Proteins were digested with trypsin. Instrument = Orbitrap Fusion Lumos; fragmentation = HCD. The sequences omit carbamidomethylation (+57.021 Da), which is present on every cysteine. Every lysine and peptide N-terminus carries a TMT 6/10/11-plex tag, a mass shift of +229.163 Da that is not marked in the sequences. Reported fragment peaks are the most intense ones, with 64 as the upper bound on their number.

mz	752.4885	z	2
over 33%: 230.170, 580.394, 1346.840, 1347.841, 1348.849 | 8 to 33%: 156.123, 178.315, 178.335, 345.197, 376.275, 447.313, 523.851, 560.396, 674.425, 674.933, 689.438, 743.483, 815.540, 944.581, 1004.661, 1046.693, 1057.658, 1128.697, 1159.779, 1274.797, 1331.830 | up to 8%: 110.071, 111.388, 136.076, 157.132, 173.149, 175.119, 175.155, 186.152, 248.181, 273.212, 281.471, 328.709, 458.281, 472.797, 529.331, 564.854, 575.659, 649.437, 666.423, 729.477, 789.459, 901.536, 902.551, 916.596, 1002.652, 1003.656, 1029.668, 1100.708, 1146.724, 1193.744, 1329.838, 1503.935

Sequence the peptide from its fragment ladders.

For the precursor at m/z 752.4885 in charge state 2+, the neutral mass is 1502.962 Da.

y ladder, starting at 19.018 for water plus a proton, read from the C-terminus:
y1 376.275: +357.257 = K(+229.16)
y2 447.313: +71.038 = A
y3 560.396: +113.083 = L/I
y4 689.438: +129.042 = E
y5 1046.693: +357.255 = K(+229.16)
y6 1159.779: +113.086 = L/I
Step from the final y ion to the whole peptide (MH+): 344.19 = D with the terminal +229.16

b-ion series, N-terminus onward, starting at 1.007 (a proton):
b1 345.197: +344.190 = D with the terminal +229.16
b2 458.281: +113.084 = L/I
b3 815.540: +357.259 = K(+229.16)
b4 944.581: +129.041 = E
b5 1057.658: +113.077 = L/I
b6 1128.697: +71.039 = A
From the end of the b ladder to the whole peptide (MH+, less water): 357.26 = K(+229.16)

Result: DIKEIAK, 1502.964 Da (calculated). These steps cannot tell L from I.

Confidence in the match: 0.99
Annotation:
230.170: tag ion
345.197: b1
376.275: y1
447.313: y2
458.281: b2
472.797: b4^2
523.851: y5^2
529.331: b5^2
560.396: y3
564.854: b6^2
580.394: y6^2
689.438: y4
743.483: prec-H2O^2
815.540: b3
944.581: b4
1029.668: y5-NH3
1046.693: y5
1057.658: b5
1100.708: a6
1128.697: b6
1159.779: y6